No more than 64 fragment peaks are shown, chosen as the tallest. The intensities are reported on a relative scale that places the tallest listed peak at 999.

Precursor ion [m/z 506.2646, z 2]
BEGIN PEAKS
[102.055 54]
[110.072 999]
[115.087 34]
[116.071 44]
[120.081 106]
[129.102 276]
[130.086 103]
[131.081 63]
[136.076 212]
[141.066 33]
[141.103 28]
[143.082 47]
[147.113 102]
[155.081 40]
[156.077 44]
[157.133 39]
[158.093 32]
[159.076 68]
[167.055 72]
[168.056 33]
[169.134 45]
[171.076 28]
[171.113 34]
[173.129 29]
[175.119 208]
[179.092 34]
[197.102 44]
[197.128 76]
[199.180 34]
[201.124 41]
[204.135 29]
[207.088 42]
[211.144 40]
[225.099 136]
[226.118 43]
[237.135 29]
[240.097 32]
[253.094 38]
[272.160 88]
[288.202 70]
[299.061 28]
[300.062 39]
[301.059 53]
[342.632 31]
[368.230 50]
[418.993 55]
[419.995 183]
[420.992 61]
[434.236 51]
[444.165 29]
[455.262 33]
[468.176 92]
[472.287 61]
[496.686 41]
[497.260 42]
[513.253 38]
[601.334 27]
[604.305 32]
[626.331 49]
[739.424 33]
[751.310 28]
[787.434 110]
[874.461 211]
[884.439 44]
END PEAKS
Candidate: HSSVESPLR, 98%
Elemental formula: C42H70N14O15
Precursor mass error: +0.1 ppm
Explained intensity: 43%
Cleavages seen: 6 of 8
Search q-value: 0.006
Order not shown by the fragments: S3-V4, S6-P7
Peak assignments:
BEGIN PEAKS
[102.055 54] immonium E
[110.072 999] immonium H
[115.087 34] ?
[116.071 44] ?
[120.081 106] ?
[129.102 276] ?
[130.086 103] ?
[131.081 63] ?
[136.076 212] ?
[141.066 33] ?
[141.103 28] ?
[143.082 47] ?
[147.113 102] ?
[155.081 40] ?
[156.077 44] ?
[157.133 39] ?
[158.093 32] y1-NH3
[159.076 68] ?
[167.055 72] ?
[168.056 33] ?
[169.134 45] ?
[171.076 28] ?
[171.113 34] ?
[173.129 29] ?
[175.119 208] y1
[179.092 34] ?
[197.102 44] a2
[197.128 76] ?
[199.180 34] ?
[201.124 41] ?
[204.135 29] ?
[207.088 42] b2-H2O
[211.144 40] internal PL
[225.099 136] b2
[226.118 43] ?
[237.135 29] ?
[240.097 32] ?
[253.094 38] ?
[272.160 88] ?
[288.202 70] y2
[299.061 28] ?
[300.062 39] ?
[301.059 53] ?
[342.632 31] ?
[368.230 50] y3-NH3
[418.993 55] ?
[419.995 183] ?
[420.992 61] ?
[434.236 51] ?
[444.165 29] ?
[455.262 33] y4-NH3
[468.176 92] ?
[472.287 61] y4
[496.686 41] ?
[497.260 42] parent-H2O++
[513.253 38] ?
[601.334 27] y5
[604.305 32] ?
[626.331 49] ?
[739.424 33] ?
[751.310 28] ?
[787.434 110] y7
[874.461 211] y8
[884.439 44] ?
END PEAKS

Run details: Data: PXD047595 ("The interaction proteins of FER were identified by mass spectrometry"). Sample organism: Arabidopsis thaliana. Conditions of this sample: genotype: FER-GFP transgenic; treatment: FER-GFP pull-down. Protein digestion was performed with trypsin. Fragmentation was carried out by HCD, with Q Exactive Plus as the instrument.